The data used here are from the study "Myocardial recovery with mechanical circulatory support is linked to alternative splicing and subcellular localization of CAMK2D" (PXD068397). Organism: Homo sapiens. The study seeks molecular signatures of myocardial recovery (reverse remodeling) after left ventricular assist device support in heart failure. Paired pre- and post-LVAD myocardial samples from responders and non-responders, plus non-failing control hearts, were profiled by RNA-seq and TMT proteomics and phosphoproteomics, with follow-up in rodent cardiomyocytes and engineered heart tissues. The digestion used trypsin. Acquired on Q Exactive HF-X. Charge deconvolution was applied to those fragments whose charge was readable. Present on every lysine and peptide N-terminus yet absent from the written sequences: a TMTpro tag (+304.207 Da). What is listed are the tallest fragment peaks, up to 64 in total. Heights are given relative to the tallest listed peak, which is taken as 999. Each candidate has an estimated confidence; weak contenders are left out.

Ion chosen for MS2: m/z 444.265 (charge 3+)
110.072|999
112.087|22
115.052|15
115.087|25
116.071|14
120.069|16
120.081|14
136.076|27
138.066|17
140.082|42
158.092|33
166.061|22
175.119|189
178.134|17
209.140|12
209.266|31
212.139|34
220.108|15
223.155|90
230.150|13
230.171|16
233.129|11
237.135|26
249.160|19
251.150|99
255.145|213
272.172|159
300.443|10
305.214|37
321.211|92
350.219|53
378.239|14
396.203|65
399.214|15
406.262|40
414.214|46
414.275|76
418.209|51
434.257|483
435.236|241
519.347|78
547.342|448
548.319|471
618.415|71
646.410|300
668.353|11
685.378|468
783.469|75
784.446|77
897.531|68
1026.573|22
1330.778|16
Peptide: ELVHLYPR, probability 99%
Modifications: only the fixed ones; Explained intensity: 89%; Cleavages seen: 7 of 7; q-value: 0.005; Protein match: Serine--tRNA ligase, mitochondrial (SARS2, Q9NP81); Protein positions: 148-155; Taxon: Homo sapiens; Precursor neutral mass: 1329.773 Da
Assignments:
110.072 → H immonium
112.087 → R-NH3 immonium
136.076 → Y immonium
158.092 → y1-NH3
175.119 → y1
209.140 → VH-CO internal
223.155 → HL-CO internal
237.135 → VH internal
251.150 → HL internal
255.145 → y2-NH3
272.172 → y2
305.214 → tag ion
350.219 → LVH internal
406.262 → a1
414.214 → HLY internal
418.209 → y3-NH3
434.257 → b1
435.236 → y3
519.347 → a2
547.342 → b2
548.319 → y4
618.415 → a3
646.410 → b3
668.353 → y5-NH3
685.378 → y5
783.469 → b4
784.446 → y6
897.531 → y7
1330.778 → precursor